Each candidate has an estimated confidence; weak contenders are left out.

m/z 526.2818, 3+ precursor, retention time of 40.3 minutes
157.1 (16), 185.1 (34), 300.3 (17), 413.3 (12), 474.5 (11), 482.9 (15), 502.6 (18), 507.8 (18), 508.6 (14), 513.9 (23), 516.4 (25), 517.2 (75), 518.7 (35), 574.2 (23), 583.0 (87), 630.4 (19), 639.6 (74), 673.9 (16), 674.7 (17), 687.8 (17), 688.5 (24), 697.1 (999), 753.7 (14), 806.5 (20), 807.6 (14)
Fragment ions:
y9++: 518.7
y10++ +Q: 583.0
y11++ +L: 639.6
y12++ +D: 697.1
b2 +AI: 185.1
b4 +DL: 413.3
Assignment: AIDLQDKYQNIGAK
ID confidence: very strong
Competing matches: none close
Calculated monoisotopic mass: 1575.8257 Da | Error: -1.3 ppm | Share of listed intensity explained: 76% | Backbone bonds with an ion: 4 of 13

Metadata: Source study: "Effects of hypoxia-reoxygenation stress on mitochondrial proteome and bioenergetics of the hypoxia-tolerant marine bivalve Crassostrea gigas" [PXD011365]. Species: Magallana gigas. The sample: material: gill mitochondria. Proteins were cut into peptides with trypsin. Dissociation method: CID. Fragment m/z values are accurate only to about 0.5.